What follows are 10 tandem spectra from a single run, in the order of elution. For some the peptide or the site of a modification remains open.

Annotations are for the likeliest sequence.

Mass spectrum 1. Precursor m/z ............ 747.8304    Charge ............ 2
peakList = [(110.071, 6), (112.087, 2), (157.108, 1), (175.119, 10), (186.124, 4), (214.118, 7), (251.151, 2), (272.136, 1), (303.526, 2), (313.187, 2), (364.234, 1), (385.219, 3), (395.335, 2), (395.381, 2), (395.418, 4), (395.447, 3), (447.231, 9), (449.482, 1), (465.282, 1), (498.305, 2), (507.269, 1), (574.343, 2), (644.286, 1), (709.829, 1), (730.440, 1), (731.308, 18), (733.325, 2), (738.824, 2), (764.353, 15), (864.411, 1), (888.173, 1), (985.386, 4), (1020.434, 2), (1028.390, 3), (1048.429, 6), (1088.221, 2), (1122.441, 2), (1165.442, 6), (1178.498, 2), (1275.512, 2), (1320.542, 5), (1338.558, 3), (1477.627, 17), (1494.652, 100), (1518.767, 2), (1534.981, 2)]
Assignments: 110.071: immonium H, 112.087: immonium R-NH3, 157.108: y1-H2O, 175.119: y1, 186.124: a2, 214.118: b2, 272.136: y2-NH3, 313.187: b3, 447.231: y4, 507.269: b5, 731.308: b7, 738.824: prec-H2O(2+), 764.353: y7, 1020.434: a10, 1028.390: y10-NH3, 1048.429: b10, 1165.442: y11-NH3, 1320.542: b13, 1494.652: prec
Sequence: NVVHGSDSTESANR with a sodium ion in place of a proton (+21.982 Da) (unlocalised)
ID confidence: 40%

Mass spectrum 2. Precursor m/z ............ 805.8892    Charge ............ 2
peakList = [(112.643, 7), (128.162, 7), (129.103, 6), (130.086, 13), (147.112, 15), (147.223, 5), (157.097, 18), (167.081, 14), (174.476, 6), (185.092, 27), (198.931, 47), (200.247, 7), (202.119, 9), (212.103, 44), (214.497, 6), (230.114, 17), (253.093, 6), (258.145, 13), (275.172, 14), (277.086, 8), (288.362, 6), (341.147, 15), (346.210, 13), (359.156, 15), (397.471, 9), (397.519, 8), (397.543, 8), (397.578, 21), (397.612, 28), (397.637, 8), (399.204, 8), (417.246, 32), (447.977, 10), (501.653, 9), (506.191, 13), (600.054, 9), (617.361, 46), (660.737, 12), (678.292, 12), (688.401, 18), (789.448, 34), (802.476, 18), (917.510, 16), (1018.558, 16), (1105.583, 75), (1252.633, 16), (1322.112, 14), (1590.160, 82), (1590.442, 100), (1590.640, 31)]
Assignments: 129.103: y1-H2O, 130.086: y1-NH3, 147.112: y1, 202.119: a2, 212.103: b2-H2O, 230.114: b2, 258.145: y2-NH3, 275.172: y2, 277.086: int(EM(+15.99)), 341.147: b3-H2O, 346.210: y3, 359.156: b3, 417.246: y4, 506.191: b4, 617.361: y6, 688.401: y7, 789.448: y8, 917.510: y9, 1018.558: y10, 1105.583: y11, 1252.633: y12
Sequence: (+57.02)-ATEM(+15.99)STQTASLAAQK
ID confidence: 70%

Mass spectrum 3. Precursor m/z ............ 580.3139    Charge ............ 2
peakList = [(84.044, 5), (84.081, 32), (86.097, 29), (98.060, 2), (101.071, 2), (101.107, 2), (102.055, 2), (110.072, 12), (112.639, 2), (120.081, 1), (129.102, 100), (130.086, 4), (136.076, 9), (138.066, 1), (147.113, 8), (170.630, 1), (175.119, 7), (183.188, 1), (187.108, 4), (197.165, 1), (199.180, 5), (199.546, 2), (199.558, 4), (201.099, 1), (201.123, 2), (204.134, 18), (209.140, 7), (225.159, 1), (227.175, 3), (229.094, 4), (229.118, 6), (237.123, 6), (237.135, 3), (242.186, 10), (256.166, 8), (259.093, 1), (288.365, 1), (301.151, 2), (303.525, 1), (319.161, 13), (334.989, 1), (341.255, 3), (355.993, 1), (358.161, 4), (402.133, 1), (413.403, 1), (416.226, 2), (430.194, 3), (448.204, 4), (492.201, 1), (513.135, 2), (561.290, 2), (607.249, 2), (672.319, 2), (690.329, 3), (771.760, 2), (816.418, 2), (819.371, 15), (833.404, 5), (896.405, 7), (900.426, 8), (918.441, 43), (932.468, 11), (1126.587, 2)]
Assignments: 84.044: immonium E-H2O, 84.081: immonium K-NH3, 86.097: immonium L/I, 101.107: immonium K, 102.055: immonium E, 129.102: y1-H2O, 130.086: y1-NH3, 147.113: y1, 187.108: y2-NH3, 204.134: y2, 225.159: b2-NH3, 242.186: b2, 301.151: y3-H2O, 319.161: y3, 341.255: b3, 358.161: int(VEE), 430.194: y4-H2O, 448.204: y4, 561.290: y5, 672.319: y6-H2O, 690.329: y6, 819.371: y7, 900.426: y8-H2O, 918.441: y8
Sequence: IKVEELEN(+0.98)GK
ID confidence: 99%
PTMs: deamidation on N8; Explained intensity: 70%

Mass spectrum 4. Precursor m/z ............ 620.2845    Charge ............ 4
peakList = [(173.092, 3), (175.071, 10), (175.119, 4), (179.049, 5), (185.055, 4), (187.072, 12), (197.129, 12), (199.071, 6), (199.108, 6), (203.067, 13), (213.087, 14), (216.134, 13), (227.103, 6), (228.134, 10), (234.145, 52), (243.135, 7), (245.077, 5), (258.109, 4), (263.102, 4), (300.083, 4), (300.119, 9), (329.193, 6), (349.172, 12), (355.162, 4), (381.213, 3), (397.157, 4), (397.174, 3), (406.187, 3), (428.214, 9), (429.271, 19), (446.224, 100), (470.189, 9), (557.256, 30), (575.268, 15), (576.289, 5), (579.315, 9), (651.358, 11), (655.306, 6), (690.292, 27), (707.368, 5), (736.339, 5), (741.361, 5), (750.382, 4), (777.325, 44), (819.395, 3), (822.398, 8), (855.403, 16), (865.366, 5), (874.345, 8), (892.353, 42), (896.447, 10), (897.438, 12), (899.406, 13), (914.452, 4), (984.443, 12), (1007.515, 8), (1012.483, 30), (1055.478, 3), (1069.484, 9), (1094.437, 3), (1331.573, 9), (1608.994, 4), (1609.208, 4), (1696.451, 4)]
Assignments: 175.071: int(DS-CO), 185.055: int(DS-H2O), 199.108: int(PE-CO), 203.067: int(DS), 213.087: int(PD), 216.134: y2-H2O, 227.103: int(PE), 234.145: y2, 243.135: b2, 245.077: int(EN(+0.98)), 258.109: int(EQ), 263.102: int(FD), 300.119: int(PDS), 349.172: y3, 355.162: int(PEQ), 428.214: y4-H2O, 446.224: y4, 470.189: int(PEQD), 557.256: y5-H2O, 575.268: y5, 579.315: b5-H2O, 655.306: int(PEQDGK), 690.292: y6, 707.368: b6-H2O, 777.325: y7, 822.398: b7-H2O, 874.345: y8-H2O, 892.353: y8, 897.438: b8, 1007.515: b9-H2O
Sequence: EIKPEQDGKLEN(+0.98)GFDSDEPDSK
ID confidence: 90%
PTMs: deamidation on N12; Explained intensity: 66%; Source protein: Putative p30 dbc protein (G4VSY1); Protein's organism: Schistosoma mansoni

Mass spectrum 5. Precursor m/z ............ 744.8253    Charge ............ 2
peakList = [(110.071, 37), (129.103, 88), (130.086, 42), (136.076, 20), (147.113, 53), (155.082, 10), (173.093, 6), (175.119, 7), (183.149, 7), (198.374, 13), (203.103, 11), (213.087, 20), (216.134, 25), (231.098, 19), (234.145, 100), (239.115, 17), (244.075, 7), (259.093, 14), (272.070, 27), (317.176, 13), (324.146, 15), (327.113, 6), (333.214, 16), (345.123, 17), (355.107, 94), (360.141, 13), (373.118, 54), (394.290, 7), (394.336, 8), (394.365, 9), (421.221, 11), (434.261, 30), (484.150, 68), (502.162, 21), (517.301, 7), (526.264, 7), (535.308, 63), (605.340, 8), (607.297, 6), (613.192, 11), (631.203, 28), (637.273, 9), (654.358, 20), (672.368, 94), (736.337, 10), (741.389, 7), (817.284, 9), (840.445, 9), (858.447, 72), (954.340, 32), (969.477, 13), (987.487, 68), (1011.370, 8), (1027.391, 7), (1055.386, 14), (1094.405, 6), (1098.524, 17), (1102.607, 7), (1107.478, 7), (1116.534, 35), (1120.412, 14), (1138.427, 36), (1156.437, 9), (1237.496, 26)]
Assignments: 110.071: immonium H, 129.103: y1-H2O, 130.086: y1-NH3, 147.113: y1, 155.082: int(AT-H2O), 173.093: int(AT), 203.103: int(TT), 213.087: int(TE-H2O), 216.134: y2-H2O, 231.098: int(TE), 234.145: y2, 239.115: int(HT), 244.075: a3, 259.093: int(EE), 272.070: b3, 324.146: int(WH), 333.214: y3, 345.123: a4, 355.107: b4-H2O, 360.141: int(TEE), 373.118: b4, 434.261: y4, 484.150: b5-H2O, 502.162: b5, 517.301: y5-H2O, 535.308: y5, 613.192: b6-H2O, 631.203: b6, 654.358: y6-H2O, 672.368: y6, 817.284: b7, 858.447: y7, 954.340: b8, 969.477: y8-H2O, 987.487: y8, 1027.391: a9, 1055.386: b9, 1098.524: y9-H2O, 1116.534: y9, 1138.427: b10-H2O, 1156.437: b10, 1237.496: b11-H2O
Sequence: C(+39.99)GATEEWHTTVSK
ID confidence: 70%

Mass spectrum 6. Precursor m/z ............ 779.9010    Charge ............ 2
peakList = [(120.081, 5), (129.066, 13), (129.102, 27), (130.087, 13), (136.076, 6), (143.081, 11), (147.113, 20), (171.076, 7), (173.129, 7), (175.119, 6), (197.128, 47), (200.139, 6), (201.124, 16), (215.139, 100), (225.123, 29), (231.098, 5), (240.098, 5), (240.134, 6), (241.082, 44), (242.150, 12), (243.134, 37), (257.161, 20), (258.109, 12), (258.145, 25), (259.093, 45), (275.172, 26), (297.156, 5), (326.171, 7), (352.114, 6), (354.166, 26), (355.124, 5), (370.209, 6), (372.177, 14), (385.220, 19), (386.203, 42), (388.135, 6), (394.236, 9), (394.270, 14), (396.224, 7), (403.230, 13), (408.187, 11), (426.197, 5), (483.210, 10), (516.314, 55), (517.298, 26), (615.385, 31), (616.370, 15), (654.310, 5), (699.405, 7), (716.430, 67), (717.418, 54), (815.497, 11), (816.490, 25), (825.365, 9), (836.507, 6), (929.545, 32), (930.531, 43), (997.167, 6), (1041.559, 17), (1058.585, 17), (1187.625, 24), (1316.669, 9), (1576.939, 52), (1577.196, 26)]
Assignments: 129.102: y1-H2O, 130.087: y1-NH3, 147.113: y1, 173.129: int(VT-CO), 201.124: int(VT), 215.139: a2, 225.123: b2-H2O, 231.098: int(EE-CO), 240.098: int(EQ-H2O), 241.082: int(EE-H2O), 242.150: int(LQ), 243.134: b2, 257.161: y2-H2O, 258.109: int(EQ), 258.145: y2-NH3, 259.093: int(EE), 275.172: y2, 354.166: b3-H2O, 370.209: int(LQQ), 372.177: b3, 385.220: y3-H2O, 386.203: y3-NH3, 403.230: y3, 483.210: b4-H2O, 516.314: y4, 615.385: y5, 699.405: y6-NH3, 716.430: y6, 815.497: y7, 825.365: b7-H2O, 930.531: y8, 1041.559: y9-NH3, 1058.585: y9, 1187.625: y10, 1316.669: y11
Sequence: ELEEQN(+0.98)VTVLQQK
ID confidence: 85%
Other possibilities: ELEEQ(+0.98)NVTVLQQK, probability 10%
Localization is not certain.
PTMs: deamidation on N6; Explained intensity: 67%

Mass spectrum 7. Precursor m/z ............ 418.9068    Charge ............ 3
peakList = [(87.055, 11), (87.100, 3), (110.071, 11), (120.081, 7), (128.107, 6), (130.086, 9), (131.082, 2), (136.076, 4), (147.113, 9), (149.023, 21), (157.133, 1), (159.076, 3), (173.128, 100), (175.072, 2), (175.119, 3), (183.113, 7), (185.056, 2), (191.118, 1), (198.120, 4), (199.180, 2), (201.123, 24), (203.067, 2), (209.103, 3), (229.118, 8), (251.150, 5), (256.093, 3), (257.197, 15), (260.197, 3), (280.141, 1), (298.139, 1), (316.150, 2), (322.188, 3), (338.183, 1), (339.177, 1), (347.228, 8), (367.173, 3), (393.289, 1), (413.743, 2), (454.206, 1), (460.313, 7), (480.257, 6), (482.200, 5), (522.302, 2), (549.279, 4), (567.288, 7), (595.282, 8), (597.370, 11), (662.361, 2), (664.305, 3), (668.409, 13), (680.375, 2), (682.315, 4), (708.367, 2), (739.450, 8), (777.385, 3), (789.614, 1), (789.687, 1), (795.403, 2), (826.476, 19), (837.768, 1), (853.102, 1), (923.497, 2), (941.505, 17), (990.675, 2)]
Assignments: 110.071: immonium H, 130.086: y1-NH3, 131.082: int(SA-CO), 147.113: y1, 159.076: int(SA), 173.128: a2, 175.072: int(DS-CO), 183.113: b2-H2O, 185.056: int(DS-H2O), 201.123: b2, 203.067: int(DS), 209.103: int(AH), 229.118: int(LD), 251.150: int(HL), 260.197: y2, 280.141: int(AAH), 298.139: int(LDS-H2O), 316.150: int(LDS), 322.188: int(AHL), 338.183: int(HLS), 347.228: y3, 367.173: int(SAAH), 413.743: y8(2+), 460.313: y4, 597.370: y5, 668.409: y6, 739.450: y7, 777.385: b8-H2O, 795.403: b8, 826.476: y8, 923.497: y9-H2O, 941.505: y9
Sequence: SLLDSAAHLSLK
ID confidence: 75%

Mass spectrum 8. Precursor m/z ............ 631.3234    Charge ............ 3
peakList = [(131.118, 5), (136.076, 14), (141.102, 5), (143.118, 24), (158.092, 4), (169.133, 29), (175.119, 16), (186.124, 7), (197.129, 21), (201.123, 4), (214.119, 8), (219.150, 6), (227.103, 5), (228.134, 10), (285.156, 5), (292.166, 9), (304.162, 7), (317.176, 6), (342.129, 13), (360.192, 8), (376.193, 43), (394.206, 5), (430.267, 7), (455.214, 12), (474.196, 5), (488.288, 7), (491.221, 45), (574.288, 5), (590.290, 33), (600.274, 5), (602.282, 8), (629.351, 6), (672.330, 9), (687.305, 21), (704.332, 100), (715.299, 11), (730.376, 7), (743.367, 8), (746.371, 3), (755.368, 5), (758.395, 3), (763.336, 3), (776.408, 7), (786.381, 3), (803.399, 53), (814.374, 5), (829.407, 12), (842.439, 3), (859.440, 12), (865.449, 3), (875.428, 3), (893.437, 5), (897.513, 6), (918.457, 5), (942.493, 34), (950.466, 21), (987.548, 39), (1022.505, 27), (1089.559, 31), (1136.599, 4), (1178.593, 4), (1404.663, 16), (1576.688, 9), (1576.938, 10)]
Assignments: 136.076: immonium Y, 158.092: y1-NH3, 169.133: a2, 175.119: y1, 186.124: int(VN-CO), 197.129: b2, 214.119: int(VN), 227.103: int(PE), 292.166: int(YK), 342.129: int(PED), 360.192: b3, 376.193: y3, 455.214: int(PEDL), 474.196: y4-NH3, 488.288: b4, 491.221: y4, 590.290: y5, 602.282: int(PEDLF), 687.305: y6-NH3, 704.332: y6, 786.381: y7-NH3, 803.399: y7, 829.407: b7, 942.493: b8, 950.466: y8, 1089.559: b9, 1404.663: y12
Sequence: PVYKPEDLFVNVDSNR
ID confidence: 99%
PTMs: none; Explained intensity: 66%

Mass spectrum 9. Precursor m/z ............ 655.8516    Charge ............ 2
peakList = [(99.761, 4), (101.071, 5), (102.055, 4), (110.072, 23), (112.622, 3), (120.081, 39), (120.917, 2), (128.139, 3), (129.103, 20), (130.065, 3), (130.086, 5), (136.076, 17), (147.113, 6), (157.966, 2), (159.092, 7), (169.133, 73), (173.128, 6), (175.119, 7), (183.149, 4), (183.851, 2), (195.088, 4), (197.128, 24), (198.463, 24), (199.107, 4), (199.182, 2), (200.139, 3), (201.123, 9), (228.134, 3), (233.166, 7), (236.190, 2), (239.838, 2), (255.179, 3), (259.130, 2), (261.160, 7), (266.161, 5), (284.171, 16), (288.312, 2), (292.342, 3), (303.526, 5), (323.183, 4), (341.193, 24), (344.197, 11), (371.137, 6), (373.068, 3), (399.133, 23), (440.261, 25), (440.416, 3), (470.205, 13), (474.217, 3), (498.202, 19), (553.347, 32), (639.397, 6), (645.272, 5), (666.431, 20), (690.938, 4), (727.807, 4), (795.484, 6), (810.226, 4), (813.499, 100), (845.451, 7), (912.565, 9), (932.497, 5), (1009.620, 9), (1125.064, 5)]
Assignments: 110.072: immonium H, 120.081: immonium F, 129.103: y1-H2O, 130.086: y1-NH3, 147.113: y1, 169.133: int(PV-CO), 195.088: int(GH), 197.128: int(PV), 233.166: int(FI-CO), 261.160: int(FI), 266.161: y2-H2O, 284.171: y2, 323.183: y3-H2O, 341.193: y3, 344.197: int(PVF), 371.137: a4, 399.133: b4, 440.261: y4, 470.205: a5, 498.202: b5, 553.347: y5, 645.272: b6, 666.431: y6, 813.499: y7, 912.565: y8, 1009.620: y9
Sequence: C(+39.99)SAPVFIIVGHK
ID confidence: 70%

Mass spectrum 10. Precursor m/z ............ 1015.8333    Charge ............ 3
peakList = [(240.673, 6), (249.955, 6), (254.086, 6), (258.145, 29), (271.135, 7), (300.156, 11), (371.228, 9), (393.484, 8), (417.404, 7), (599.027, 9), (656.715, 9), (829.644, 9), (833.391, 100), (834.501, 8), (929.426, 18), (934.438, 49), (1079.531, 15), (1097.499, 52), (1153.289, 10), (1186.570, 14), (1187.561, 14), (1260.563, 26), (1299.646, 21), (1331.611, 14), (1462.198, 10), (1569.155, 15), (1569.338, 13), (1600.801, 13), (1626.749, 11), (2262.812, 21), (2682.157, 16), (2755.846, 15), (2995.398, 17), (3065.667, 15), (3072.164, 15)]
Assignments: 258.145: b3, 300.156: int(LGE), 371.228: b4, 833.391: y8, 934.438: y9, 1097.499: y10, 1260.563: y11, 1331.611: y12
Sequence: SGLLPLC(+57.02)NEAM(+15.99)ILGEVAYYTPSGGLSC(+57.02)R at M+1
ID confidence: 65%
Other possibilities: SGLLP(+15.99)LC(+57.02)NEAMILGEVAYYTPSGGLSC(+57.02)R at M+1, probability 20%
Localization is not certain.

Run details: Source species: Schistosoma mansoni. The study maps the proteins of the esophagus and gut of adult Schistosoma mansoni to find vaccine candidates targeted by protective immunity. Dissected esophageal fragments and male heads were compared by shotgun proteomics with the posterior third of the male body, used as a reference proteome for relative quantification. Recorded for this sample: material: esophageal fragment; time: adult, 45 days after mouse infection. Enzyme: trypsin.